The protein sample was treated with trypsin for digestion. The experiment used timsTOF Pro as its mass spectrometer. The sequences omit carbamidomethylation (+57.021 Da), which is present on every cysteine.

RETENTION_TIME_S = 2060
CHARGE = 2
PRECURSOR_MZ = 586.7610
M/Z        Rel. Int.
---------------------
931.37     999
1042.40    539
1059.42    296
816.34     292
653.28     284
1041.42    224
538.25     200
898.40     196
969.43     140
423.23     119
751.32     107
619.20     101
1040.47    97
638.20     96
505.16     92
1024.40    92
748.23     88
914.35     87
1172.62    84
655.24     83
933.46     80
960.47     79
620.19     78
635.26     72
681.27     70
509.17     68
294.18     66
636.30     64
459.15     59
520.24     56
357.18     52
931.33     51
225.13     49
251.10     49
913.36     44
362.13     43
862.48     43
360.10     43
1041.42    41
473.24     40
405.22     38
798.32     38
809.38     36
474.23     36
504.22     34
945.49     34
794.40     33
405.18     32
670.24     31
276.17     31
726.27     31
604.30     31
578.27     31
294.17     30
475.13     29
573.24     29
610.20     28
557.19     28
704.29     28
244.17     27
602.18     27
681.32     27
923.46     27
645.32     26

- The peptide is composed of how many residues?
  A total of 9 residues.

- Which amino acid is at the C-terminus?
  Lysine, written K.

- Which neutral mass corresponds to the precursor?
  It comes to 1171.507 Da, via (m/z − 1.00728) × 2.

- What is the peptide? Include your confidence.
  LQDYDDEFK, 99%

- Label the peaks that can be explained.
  b(2)-NH3 225.13; y(2) 294.18; b(3) 357.18; int DDE 360.10; y(3)-H2O 405.22; y(3) 423.23; b(4) 520.24; y(4) 538.25; b(5) 635.26; y(5) 653.28; y(6)-H2O 798.32; y(6) 816.34; y(7)-H2O 913.36; y(7)-NH3 914.35; y(7) 931.37; y(8)-H2O 1041.42; y(8)-NH3 1042.40; y(8) 1059.42

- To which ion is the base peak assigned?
  The peak at m/z 931.37 is the ion y(7), which here means the last 7 residues (DYDDEFK), charge 1+.